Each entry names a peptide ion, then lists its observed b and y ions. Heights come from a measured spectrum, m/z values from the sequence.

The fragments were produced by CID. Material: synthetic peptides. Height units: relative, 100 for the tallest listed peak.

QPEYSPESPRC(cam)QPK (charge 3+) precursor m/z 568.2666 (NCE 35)
226.119 1 b2
244.166 1 y2
355.161 3 b3
372.224 1 y3
393.208 2 y6(2+)
436.724 16 y7(2+)
501.245 17 y8(2+)
518.225 1 b4
532.255 2 y4
549.772 63 y9(2+)
586.273 1 b10(2+)
593.288 100 y10(2+)
605.257 1 b5
666.288 1 b11(2+)
674.819 15 y11(2+)
688.356 1 y5
702.309 2 b6
730.317 7 b12(2+)
739.341 21 y12(2+)
785.409 1 y6
787.867 1 y13(2+)
831.352 2 b7
872.441 1 y7
918.384 1 b8
1001.483 1 y8
1098.536 1 y9

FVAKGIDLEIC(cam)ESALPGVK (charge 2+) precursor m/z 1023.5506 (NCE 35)
303.203 1 y3
318.181 3 b3
400.255 75 y4
446.276 6 b4
487.271 1 b9(2+)
503.298 7 b5
513.340 10 y5
537.287 1 y10(2+)
584.377 7 y6
616.382 22 b6
623.829 1 b11(2+)
658.350 1 y12(2+)
671.409 15 y7
688.350 2 b12(2+)
731.409 51 b7
767.385 1 b14(2+)
772.405 1 y14(2+)
800.451 14 y8
800.916 14 y15(2+)
823.927 2 b15(2+)
844.493 23 b8
864.964 58 y16(2+)
900.482 78 y17(2+)
900.964 78 b17(2+)
950.016 5 y18(2+)
950.498 6 b18(2+)
960.482 50 y9
973.535 28 b9
1073.566 53 y10
1086.619 29 b10
1202.609 53 y11
1246.650 7 b11
1315.693 94 y12
1375.693 14 b12
1430.720 77 y13
1462.725 7 b13
1533.762 14 b14
1543.804 18 y14
1600.825 87 y15
1646.846 100 b15
1728.920 5 y16
1743.899 1 b16
1799.957 3 y17
1800.920 2 b17
1899.988 2 b18

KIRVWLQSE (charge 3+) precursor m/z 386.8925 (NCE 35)
148.060 20 y1
235.092 33 y2
242.186 1 b2
249.182 1 b4(2+)
342.221 3 b5(2+)
363.151 3 y3
398.763 9 b6(2+)
459.246 1 y7(2+)
462.793 100 b7(2+)
476.235 1 y4
497.356 39 b4
506.309 76 b8(2+)
662.314 1 y5
683.435 1 b5
796.519 1 b6
924.578 1 b7

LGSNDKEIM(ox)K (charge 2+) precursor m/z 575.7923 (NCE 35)
171.113 1 b2
258.145 8 b3
294.148 35 y2
372.188 6 b4
407.232 29 y3
429.222 2 b8(2+)
447.223 9 y7(2+)
487.215 92 b5
490.740 90 y8(2+)
502.740 15 b9(2+)
519.250 100 y9(2+)
536.275 46 y4
615.310 12 b6
664.370 82 y5
744.352 34 b7
779.397 18 y6
857.436 66 b8
893.440 13 y7
980.472 19 y8
1004.472 69 b9
1037.493 6 y9

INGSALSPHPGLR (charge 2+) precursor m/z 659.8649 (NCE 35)
228.134 3 b2
285.156 5 b3
288.203 5 y2
345.224 2 y3
372.188 31 b4
382.214 8 y7(2+)
438.756 2 y8(2+)
439.230 1 b9(2+)
442.277 65 y4
443.225 19 b5
474.275 3 y9(2+)
516.267 1 b11(2+)
517.791 6 y10(2+)
546.301 31 y11(2+)
556.309 6 b6
572.809 3 b12(2+)
579.336 9 y5
603.323 20 y12(2+)
643.341 15 b7
676.389 100 y6
740.394 2 b8
763.421 91 y7
876.505 55 y8
877.453 55 b9
947.542 33 y9
974.505 2 b10
1031.527 3 b11
1034.574 5 y10
1091.596 11 y11
1144.611 5 b12
1205.639 1 y12

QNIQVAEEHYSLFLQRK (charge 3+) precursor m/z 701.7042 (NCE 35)
216.140 1 y3(2+)
243.109 2 b2
303.214 1 y2
346.216 1 y5(2+)
356.193 5 b3
402.758 1 y6(2+)
431.272 2 y3
446.274 2 y7(2+)
484.251 2 b4
525.254 1 b9(2+)
527.806 3 y8(2+)
544.357 4 y4
583.320 9 b5
596.335 9 y9(2+)
650.302 1 b11(2+)
654.357 2 b6
660.857 12 y10(2+)
725.378 15 y11(2+)
760.896 100 y12(2+)
780.378 1 b13(2+)
783.400 1 b7
804.509 3 y6
810.431 56 y13(2+)
874.460 43 y14(2+)
891.541 6 y7
931.002 35 y15(2+)
979.000 4 b16(2+)
988.023 4 y16(2+)
1049.501 1 b9
1054.604 2 y8
1191.663 1 y9
1212.564 1 b10
1320.706 1 y10
1449.749 1 y11

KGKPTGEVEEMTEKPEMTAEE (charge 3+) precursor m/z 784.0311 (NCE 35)
256.663 1 b5(2+)
277.103 3 y2
285.174 1 b6(2+)
314.219 2 b3
348.140 3 y3
349.695 1 b7(2+)
399.229 3 b8(2+)
411.271 2 b4
449.188 2 y4
463.751 2 b9(2+)
467.713 2 y8(2+)
512.319 2 b5
528.272 4 b10(2+)
532.234 1 y9(2+)
569.341 2 b6
580.228 6 y5
593.792 8 b11(2+)
644.316 6 b12(2+)
648.278 7 y11(2+)
698.383 5 b7
708.837 25 b13(2+)
709.271 25 y6
712.800 8 y12(2+)
772.885 18 b14(2+)
777.321 2 y13(2+)
797.452 2 b8
806.324 9 y7
821.411 2 b15(2+)
885.933 15 b16(2+)
891.376 2 y15(2+)
919.887 1 y16(2+)
926.494 7 b9
934.419 12 y8
951.453 28 b17(2+)
970.411 5 y17(2+)
1001.977 44 b18(2+)
1018.937 7 y18(2+)
1037.495 100 b19(2+)
1055.537 6 b10
1063.461 4 y9
1102.016 66 b20(2+)
1111.496 21 y20(2+)
1164.509 3 y10
1186.577 3 b11
1287.625 1 b12
1295.549 1 y11
1416.667 1 b13
1424.592 1 y12